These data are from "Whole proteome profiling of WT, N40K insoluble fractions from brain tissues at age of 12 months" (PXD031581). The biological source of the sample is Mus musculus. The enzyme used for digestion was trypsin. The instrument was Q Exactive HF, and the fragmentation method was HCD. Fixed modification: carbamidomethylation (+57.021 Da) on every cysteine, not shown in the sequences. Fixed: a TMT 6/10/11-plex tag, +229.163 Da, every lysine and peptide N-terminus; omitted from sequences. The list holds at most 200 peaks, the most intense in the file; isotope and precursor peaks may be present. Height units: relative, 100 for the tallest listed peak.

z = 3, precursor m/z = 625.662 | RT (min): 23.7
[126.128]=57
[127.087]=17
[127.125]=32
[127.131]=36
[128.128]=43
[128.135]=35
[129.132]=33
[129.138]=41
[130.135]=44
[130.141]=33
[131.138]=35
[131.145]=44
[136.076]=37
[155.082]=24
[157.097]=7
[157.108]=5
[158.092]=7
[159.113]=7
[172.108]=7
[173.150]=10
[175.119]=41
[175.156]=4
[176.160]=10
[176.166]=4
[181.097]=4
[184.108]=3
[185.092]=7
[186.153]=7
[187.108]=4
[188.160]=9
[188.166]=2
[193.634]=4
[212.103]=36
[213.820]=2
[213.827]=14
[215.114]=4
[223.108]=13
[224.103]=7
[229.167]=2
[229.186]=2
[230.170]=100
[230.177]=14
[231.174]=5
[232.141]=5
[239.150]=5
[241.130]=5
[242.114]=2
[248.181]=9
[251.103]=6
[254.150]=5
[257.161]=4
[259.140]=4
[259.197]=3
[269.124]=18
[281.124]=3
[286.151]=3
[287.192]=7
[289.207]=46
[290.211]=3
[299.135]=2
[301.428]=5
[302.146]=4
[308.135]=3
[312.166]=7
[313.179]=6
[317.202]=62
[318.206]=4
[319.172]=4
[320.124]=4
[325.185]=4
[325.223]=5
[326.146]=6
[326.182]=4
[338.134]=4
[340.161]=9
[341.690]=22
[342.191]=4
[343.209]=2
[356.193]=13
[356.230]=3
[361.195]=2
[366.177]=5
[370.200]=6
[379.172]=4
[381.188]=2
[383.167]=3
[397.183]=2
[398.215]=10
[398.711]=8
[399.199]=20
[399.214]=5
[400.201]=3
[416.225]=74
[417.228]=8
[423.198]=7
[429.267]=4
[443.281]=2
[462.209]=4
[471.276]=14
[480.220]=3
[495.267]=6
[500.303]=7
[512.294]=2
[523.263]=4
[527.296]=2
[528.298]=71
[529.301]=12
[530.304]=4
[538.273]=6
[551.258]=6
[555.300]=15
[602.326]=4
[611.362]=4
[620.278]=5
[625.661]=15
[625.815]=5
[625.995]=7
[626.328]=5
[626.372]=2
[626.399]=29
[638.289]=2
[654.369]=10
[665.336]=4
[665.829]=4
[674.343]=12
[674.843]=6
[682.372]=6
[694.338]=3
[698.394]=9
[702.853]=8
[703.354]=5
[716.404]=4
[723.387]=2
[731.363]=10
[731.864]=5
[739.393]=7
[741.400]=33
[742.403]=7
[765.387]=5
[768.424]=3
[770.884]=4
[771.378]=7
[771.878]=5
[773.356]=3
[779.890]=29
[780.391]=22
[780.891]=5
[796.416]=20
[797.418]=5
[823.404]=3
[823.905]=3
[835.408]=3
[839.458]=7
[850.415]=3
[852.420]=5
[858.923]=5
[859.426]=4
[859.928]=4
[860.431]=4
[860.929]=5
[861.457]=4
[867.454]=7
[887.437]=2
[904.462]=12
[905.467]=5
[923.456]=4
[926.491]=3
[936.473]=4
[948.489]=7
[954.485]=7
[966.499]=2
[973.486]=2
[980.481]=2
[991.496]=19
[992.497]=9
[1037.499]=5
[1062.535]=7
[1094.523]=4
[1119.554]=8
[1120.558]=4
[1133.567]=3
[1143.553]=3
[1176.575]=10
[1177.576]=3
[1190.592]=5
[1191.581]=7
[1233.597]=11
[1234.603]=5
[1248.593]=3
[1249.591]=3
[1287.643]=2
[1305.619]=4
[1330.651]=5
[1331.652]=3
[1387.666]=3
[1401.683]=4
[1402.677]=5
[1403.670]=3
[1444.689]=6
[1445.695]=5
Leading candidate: SPGGPGGGASYSVRPSGR
How sure: very high
Competing matches: none close
Mods: only the fixed ones
Chemical formula: C76[13C]4H128N25[15N]O26
Calculated monoisotopic mass: 1873.9598 Da
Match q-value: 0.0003
Protein match: SH3 and multiple ankyrin repeat domains protein 3 (Shank3, Q4ACU6)
Protein positions: 1551-1568
Taxon: Mus musculus
Neutral mass: 1873.964 Da
Matched peaks: tag reporter = 126.128; int. PG-CO = 127.087; tag reporter = 127.125; tag reporter = 127.131; tag reporter = 128.128; tag reporter = 128.135; tag reporter = 129.132; tag reporter = 129.138; tag reporter = 130.135; tag reporter = 130.141; tag reporter = 131.138; tag reporter = 131.145; immonium Y = 136.076; int. PG = 155.082; int. PS-CO = 157.097; y1-H2O = 157.108; y1-NH3 = 158.092; int. SV-CO = 159.113; y1 = 175.119; int. PS = 185.092; int. SV = 187.108; int. PGG = 212.103; y2-NH3 = 215.114; int. SY-CO = 223.108; int. PSG-H2O = 224.103; tag ion = 230.170; tag ion iso1 = 231.174; y2 = 232.141; int. PSG = 242.114; int. SY = 251.103; int. GGPG = 269.124; a1 = 289.207; a1 iso1 = 290.211; y3-NH3 = 302.146; b1 = 317.202; b1 iso1 = 318.206; y3 = 319.172; int. SYS-H2O = 320.124; int. SYS = 338.134; int. PGGGA = 340.161; int. SVR = 343.209; int. PGGPG = 366.177; y4-H2O = 398.215; y4-NH3 = 399.199; y4-H2O iso1 = 399.214; y4-NH3 iso1 = 400.201; y4 = 416.225; y4 iso1 = 417.228; int. PGGPGG = 423.198; a3 = 443.281; b3 = 471.276; a4 = 500.303; b4 = 528.298; b4 iso1 = 529.301; b4 iso2 = 530.304; y5-NH3 = 555.300; precursor+++ = 625.661; precursor+++ iso1 = 625.995; precursor+++ iso2 = 626.328; y6-NH3 = 654.369; y14-H2O++ = 665.336; y14-NH3++ = 665.829; y14++ = 674.343; y14++ iso1 = 674.843; b6 = 682.372; y15-NH3++ = 694.338; y15++ = 702.853; y15++ iso1 = 703.354; y16++ = 731.363; y16++ iso1 = 731.864; b7 = 739.393; y7-NH3 = 741.400; y7-NH3 iso1 = 742.403; a8 = 768.424; y17-H2O++ = 770.884; y17-NH3++ = 771.378; y17-NH3++ iso1 = 771.878; y17++ = 779.890; y17++ iso1 = 780.391; y17++ iso2 = 780.891; b8 = 796.416; b8 iso1 = 797.418; a9 = 839.458; b9 = 867.454; y8-NH3 = 904.462; y8-NH3 iso1 = 905.467; a10 = 926.491; b10-H2O = 936.473; b10 = 954.485; y9-NH3 = 991.496; y9-NH3 iso1 = 992.497; y10-NH3 = 1062.535; y11-NH3 = 1119.554; y11-NH3 iso1 = 1120.558; y12-NH3 = 1176.575; y12-NH3 iso1 = 1177.576; y13-NH3 = 1233.597; y13-NH3 iso1 = 1234.603; y14-NH3 = 1330.651; y14-NH3 iso1 = 1331.652; y15-NH3 = 1387.666; y16-NH3 = 1444.689; y16-NH3 iso1 = 1445.695